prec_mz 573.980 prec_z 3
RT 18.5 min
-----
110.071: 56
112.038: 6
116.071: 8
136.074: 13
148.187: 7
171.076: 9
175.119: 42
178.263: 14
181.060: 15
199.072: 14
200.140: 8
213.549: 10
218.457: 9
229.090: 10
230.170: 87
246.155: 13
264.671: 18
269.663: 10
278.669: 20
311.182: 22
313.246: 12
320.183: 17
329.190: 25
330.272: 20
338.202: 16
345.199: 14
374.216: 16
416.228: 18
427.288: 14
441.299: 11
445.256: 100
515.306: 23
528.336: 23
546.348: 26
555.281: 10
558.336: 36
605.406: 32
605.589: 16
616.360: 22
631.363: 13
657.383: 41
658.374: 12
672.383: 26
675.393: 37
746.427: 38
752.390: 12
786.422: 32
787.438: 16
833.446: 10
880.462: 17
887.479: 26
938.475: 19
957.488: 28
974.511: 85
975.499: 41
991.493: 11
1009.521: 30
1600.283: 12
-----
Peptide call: (ac)-SSK(tmt)TASTNNIAQAR - high
Molecular formula: C67[13C]4H123N22[15N]O26
Monoisotopic mass: 1718.9114 Da
Species: Homo sapiens
Precursor neutral mass: 1718.918 Da
Stretches of unproven order: S1-T4
Ion assignments: y1 175.119 | y2 246.155 | y3 374.216 | y4 445.256 | y5 558.336 | y6 672.383 | y7 786.422 | y8 887.479 | y9 974.511 | b4 675.393 | b4++ 338.202 | b5 746.427 | b6 833.446 | y9-NH3 957.488 | y13-NH3++ 787.438 | b2-H2O 199.072 | b3-H2O++ 278.669 | b4-H2O 657.383 | b4-NH3 658.374 | b4-H2O++ 329.190 | a3 546.348 | tag ion 230.170

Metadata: Species in the dataset: Homo sapiens and Rattus norvegicus. Digestion: Arg-C. Fragmentation: HCD; instrument: Orbitrap Fusion Lumos.